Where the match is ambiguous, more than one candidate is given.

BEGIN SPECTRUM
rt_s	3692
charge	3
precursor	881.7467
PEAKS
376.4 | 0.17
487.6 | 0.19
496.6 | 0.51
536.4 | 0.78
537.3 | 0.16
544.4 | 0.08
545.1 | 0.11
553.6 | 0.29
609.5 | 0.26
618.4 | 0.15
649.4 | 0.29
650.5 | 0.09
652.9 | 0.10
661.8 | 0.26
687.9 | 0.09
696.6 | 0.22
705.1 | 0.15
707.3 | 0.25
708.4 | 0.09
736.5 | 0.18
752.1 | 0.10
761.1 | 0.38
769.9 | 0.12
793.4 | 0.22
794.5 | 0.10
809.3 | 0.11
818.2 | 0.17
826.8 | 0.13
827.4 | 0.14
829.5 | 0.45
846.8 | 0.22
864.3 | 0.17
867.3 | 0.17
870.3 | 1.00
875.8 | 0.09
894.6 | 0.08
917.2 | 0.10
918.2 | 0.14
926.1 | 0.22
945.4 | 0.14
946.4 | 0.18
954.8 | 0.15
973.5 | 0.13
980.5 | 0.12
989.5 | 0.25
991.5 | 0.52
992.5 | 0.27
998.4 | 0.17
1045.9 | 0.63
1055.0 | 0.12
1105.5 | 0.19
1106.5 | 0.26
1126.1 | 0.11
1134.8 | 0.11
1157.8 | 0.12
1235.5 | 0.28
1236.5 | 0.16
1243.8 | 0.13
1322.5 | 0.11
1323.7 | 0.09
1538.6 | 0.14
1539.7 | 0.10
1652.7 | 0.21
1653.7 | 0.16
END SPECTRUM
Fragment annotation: 376.4 = y1, 496.6 = y7^2, 536.4 = y2, 537.3 = y2 M+1, 649.4 = y3, 650.5 = y3 M+1, 705.1 = y11^2, 707.3 = b4, 708.4 = b4 M+1, 736.5 = y4, 761.1 = b12-H2O^2 or y12-NH3^2, 793.4 = y5, 794.5 = y5 M+1, 826.8 = b13^2, 894.6 = y6, 926.1 = b15^2, 945.4 = b16-H2O^2, 973.5 = y7-H2O, 991.5 = y7, 992.5 = y7 M+1, 998.4 = b17^2, 1045.9 = b18-H2O^2, 1105.5 = y8, 1106.5 = b8, 1134.8 = b19^2, 1235.5 = b9, 1236.5 = b9 M+1, 1322.5 = b10, 1323.7 = b10 M+1, 1538.6 = b12, 1539.7 = b12 M+1, 1652.7 = b13, 1653.7 = b13 M+1
ID: [TMT6plex]-TC[Carbamidomethyl]TDPNSTESSENPTGSLC[Carbamidomethyl]K[TMT6plex] (prob. 99%)
Calculated mass: 2642.2206 Da
Precursor error: -0.9 ppm
Intensity explained: 56%
Backbone bonds with an ion: 12 of 19
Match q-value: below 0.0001
Protein match: Formin-binding protein 4 (Fnbp4, Q6ZQ03)
Measured neutral mass: 2642.218 Da

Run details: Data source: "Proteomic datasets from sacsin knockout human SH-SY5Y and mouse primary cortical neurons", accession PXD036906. Sample species: Mus musculus. The digesting enzyme was trypsin. The fragmentation method was CID. Fragment m/z values are accurate only to about 0.5.